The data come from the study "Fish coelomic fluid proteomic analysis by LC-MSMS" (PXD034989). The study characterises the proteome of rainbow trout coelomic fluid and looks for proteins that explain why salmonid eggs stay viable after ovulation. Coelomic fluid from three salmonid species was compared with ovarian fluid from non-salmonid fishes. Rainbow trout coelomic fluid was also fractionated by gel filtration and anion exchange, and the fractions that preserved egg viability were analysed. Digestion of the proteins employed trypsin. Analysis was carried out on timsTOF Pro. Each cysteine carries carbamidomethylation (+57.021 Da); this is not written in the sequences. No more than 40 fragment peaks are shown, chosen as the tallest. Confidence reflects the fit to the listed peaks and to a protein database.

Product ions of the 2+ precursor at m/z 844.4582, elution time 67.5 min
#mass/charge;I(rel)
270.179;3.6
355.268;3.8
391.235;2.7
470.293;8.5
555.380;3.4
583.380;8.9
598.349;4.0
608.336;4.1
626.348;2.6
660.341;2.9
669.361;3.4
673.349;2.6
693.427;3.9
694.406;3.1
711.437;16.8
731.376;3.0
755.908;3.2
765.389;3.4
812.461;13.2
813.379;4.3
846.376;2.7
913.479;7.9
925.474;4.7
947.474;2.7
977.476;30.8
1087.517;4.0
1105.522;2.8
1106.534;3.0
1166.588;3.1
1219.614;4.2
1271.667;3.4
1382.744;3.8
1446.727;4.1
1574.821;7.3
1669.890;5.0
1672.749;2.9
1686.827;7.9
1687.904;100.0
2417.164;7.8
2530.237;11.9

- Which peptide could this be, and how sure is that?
  IKLDIQPDM[Oxidation]NLLMK, probability 0.98

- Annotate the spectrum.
  parent+	1687.904
y8+	977.476
b6+	711.437
parent-CH4SO++	812.461
b5+	583.380
b4+	470.293
y8-CH4SO+	913.479
y13+	1574.821
y12+	1446.727
y9-H2O+	1087.517
b6-H2O+	693.427
b3+	355.268
a5+	555.380
y6+	765.389
b6-NH3+	694.406
b10-H2O+	1166.588
y3+	391.235